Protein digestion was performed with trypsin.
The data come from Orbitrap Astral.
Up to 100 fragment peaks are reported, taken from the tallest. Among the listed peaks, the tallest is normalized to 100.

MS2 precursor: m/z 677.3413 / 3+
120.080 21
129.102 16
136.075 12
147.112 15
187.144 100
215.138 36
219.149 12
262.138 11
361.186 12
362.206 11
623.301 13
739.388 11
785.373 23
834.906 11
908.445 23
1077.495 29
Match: TLFVNIQHPGNWPYTDK
Posterior probability: 0.90
Calculated mass: 2029.0058 Da; Precursor error: -1.8 ppm; Bond coverage: 7 of 16; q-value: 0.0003
What each peak is: 120.080 imm. F, 129.102 y1-18, 136.075 imm. Y, 147.112 y1, 187.144 a2, 215.138 b2, 262.138 y2, 361.186 int FVN, 362.206 b3, 623.301 y5, 785.373 y13^2, 834.906 y14^2, 908.445 y15^2, 1077.495 y9